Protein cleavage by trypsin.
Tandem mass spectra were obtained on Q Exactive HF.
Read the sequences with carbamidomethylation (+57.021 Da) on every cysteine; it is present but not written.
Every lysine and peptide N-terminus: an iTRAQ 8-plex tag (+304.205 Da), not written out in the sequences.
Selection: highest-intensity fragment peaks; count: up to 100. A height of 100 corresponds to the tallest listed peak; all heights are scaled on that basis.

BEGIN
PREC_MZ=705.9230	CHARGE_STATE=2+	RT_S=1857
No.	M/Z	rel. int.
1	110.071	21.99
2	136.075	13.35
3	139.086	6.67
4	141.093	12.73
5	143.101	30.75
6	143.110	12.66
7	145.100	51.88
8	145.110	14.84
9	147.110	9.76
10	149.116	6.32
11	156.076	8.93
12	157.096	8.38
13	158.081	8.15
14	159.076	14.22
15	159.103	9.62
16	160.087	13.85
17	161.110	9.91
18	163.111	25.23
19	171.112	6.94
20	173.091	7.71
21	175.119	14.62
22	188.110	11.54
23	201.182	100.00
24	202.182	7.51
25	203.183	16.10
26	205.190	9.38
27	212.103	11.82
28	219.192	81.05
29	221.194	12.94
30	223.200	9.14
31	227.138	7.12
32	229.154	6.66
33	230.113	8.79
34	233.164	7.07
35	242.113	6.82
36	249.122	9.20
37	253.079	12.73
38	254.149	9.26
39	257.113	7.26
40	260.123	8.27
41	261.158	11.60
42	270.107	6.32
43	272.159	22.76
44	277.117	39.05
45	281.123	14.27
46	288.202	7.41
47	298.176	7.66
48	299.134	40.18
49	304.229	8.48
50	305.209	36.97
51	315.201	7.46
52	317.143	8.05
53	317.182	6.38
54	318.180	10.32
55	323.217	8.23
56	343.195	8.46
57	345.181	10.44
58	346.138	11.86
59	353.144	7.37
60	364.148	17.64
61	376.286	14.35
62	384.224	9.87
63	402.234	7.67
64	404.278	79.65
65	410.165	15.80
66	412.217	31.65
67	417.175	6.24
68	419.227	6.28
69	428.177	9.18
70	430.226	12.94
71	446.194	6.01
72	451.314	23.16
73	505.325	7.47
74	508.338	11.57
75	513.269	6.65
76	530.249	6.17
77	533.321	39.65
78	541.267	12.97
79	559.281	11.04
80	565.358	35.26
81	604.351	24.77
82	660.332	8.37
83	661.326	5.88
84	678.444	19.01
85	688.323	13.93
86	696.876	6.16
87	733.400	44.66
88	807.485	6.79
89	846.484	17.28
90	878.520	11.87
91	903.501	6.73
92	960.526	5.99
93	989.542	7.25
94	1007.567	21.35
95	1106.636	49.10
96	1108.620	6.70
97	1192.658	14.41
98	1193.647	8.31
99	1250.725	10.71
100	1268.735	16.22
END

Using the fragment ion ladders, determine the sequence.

The uncharged mass of the precursor at m/z 705.9230 (2+) is 1409.831 Da.

y fragments, read from the C-terminus, starting with one water and one proton (19.018):
y1 451.314: +432.296 = K(+304.21)
y2 508.338: +57.024 = G
y3 565.358: +57.020 = G
y4 678.444: +113.086 = L/I
y5 807.485: +129.041 = E
y6 878.520: +71.035 = A
y7 1007.567: +129.047 = E
The whole peptide (MH+) lies 403.27 above the last y ion, matching V with the terminal +304.21

b ions in order from the N-terminus, measured from a proton (1.007):
b1 404.278: +403.271 = V with the terminal +304.21
b2 533.321: +129.043 = E
b3 604.351: +71.030 = A
b4 733.400: +129.049 = E
b5 846.484: +113.084 = L/I
b6 903.501: +57.017 = G
b7 960.526: +57.025 = G
Subtract the last b ion from the whole peptide (MH+, less water): 432.30 = K(+304.21)

For the matched peptide, VEAEIGGK, the calculated mass is 1409.834 Da. Telling L from I takes more than these masses.

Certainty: 99%
Matched peaks: 451.314 y1, 508.338 y2, 565.358 y3, 678.444 y4, 807.485 y5, 878.520 y6, 1007.567 y7, 404.278 b1, 533.321 b2, 604.351 b3, 733.400 b4, 846.484 b5, 903.501 b6, 960.526 b7, 989.542 y7-18, 376.286 a1, 505.325 a2, 305.209 tag ion